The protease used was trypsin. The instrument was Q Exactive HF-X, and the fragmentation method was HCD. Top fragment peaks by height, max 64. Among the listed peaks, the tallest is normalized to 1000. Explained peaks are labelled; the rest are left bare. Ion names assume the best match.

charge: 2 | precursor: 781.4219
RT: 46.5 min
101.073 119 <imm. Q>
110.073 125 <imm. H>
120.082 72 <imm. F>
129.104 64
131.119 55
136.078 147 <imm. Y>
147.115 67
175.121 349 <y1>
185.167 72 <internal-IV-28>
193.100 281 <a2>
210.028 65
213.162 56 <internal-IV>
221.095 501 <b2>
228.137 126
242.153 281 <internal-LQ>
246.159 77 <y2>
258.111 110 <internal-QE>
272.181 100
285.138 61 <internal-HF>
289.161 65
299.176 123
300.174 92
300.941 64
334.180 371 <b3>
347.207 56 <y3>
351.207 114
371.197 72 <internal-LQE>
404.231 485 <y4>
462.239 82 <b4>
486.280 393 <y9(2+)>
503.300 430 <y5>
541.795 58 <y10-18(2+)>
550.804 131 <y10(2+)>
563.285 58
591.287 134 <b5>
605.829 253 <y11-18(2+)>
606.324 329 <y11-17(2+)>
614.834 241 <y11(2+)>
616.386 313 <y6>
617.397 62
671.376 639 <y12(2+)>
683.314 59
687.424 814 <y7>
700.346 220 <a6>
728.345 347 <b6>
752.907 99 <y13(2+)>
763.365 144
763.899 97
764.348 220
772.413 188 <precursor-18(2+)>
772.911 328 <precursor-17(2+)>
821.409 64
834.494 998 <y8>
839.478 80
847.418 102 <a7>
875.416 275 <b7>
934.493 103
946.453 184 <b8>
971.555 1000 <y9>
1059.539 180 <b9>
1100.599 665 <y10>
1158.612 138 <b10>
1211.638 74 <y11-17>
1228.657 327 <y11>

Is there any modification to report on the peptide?
Negative.

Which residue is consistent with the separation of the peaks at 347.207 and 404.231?
A residue mass of 57.021, that of glycine (G), matches the observed gap of 57.024.

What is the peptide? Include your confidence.
GYLQEHFAIVGTAR, almost certain

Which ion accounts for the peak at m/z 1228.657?
m/z: 1228.657 | Ion: y11 | Description: the last 11 residues (QEHFAIVGTAR), charge 1+

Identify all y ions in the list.
y1, y2, y3, y4, y5, y6, y7, y8, y9, y10, y11, y12 and y13.

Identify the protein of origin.
Glucose-6-phosphate 1-dehydrogenase (zwf, A0AB35FZT4, Leuconostoc gelidum), residues 34 to 47 (other genes whose proteins hold it: 1).